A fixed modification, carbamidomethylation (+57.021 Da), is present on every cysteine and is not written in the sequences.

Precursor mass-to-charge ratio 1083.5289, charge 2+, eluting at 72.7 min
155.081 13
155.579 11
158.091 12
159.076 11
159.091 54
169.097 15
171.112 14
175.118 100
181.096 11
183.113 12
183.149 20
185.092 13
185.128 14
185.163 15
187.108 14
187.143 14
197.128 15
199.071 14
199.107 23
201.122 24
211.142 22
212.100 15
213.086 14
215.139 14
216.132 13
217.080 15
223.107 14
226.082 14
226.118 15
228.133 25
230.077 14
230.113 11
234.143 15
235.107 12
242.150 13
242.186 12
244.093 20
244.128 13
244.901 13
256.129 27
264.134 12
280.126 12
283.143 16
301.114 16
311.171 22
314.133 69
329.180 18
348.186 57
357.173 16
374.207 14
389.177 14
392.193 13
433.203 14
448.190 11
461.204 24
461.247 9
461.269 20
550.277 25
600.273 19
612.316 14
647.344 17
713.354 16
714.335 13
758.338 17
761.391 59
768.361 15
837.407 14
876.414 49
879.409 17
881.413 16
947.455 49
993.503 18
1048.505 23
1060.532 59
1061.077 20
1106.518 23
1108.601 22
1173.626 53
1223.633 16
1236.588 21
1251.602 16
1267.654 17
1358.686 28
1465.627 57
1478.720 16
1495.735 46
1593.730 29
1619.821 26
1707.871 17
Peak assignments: y2 +SK at 234.143; y3 +N at 348.186; y4 +I at 461.269; y5 +W at 647.344; y6 +N at 761.391; y7 +D at 876.414; y8 +A at 947.455; y9 +L at 1060.532; y10 +I at 1173.626; y12 +GQ at 1358.686; y15 +GGF at 1619.821; b12 at 1106.518; y2-H2O at 216.132; y16-NH3^2 at 837.407; b3-H2O at 256.129; internal DAG at 244.093; internal ADN at 301.114; imm W at 159.091
Rank 1: SSVSDAGGFGQILADNWINSK
Assignment confidence: 98%
Modified residues: none
Formula: C94H144N26O33
Theoretical neutral mass: 2165.0389 Da
Precursor mass error: +2.0 ppm
Explained intensity: 31%
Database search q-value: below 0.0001
Precursor neutral mass: 2165.043 Da

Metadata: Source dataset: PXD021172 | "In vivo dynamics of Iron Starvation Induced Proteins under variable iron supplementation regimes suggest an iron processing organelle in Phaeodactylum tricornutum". Sample: Phaeodactylum tricornutum. Recorded for this sample: material: cells. Digest: trypsin. The data come from Q Exactive Plus.